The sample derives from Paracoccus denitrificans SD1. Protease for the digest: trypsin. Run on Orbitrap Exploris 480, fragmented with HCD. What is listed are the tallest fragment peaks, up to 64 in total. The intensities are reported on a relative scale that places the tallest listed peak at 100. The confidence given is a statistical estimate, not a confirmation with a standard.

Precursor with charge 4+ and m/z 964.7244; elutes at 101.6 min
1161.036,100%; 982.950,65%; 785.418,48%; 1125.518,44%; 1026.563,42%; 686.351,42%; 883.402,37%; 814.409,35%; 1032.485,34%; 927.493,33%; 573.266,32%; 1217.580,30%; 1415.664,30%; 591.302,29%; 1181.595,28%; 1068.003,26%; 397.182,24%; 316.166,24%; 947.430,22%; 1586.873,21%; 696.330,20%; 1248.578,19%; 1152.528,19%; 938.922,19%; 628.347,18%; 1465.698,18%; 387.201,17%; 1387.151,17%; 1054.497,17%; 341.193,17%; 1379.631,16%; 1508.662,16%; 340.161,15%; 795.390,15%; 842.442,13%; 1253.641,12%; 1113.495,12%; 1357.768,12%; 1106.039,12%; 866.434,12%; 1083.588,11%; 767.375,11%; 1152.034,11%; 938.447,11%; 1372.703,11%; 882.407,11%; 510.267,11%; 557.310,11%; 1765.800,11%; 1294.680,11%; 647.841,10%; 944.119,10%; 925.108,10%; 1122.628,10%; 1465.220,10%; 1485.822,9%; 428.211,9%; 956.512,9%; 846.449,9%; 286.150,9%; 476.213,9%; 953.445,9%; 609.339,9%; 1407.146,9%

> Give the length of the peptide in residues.
37 amino acid residues.

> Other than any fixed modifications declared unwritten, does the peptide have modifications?
Modifications to report: none.

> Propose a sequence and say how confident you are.
IQPFAAGEIVGPNQIADAVAQGTVEMGHTASQYYHGK (near certain)

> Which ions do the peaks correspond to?
316.166 internal PFA
340.161 internal PNQ
341.193 y(3)
387.201 internal PFAA
397.182 internal GPNQ
557.310 b(5)
573.266 internal PFAAGE
628.347 b(6)
814.409 b(8)
882.407 y(7)
883.402 y(16)^2+
925.108 y(26)^3+
927.493 b(9)
938.922 y(17)-NH3^2+
944.119 y(27)^3+
947.430 y(17)^2+
953.445 y(8)
982.950 y(18)^2+
1026.563 b(10)
1032.485 y(19)^2+
1054.497 y(9)
1068.003 y(20)^2+
1083.588 b(11)
1125.518 y(21)^2+
1152.034 y(22)-H2O^2+
1152.528 y(22)-NH3^2+
1161.036 y(22)^2+
1217.580 y(23)^2+
1248.578 y(11)
1294.680 b(13)
1387.151 y(26)^2+
1407.146 y(27)-NH3^2+
1415.664 y(27)^2+
1508.662 y(13)
1765.800 y(16)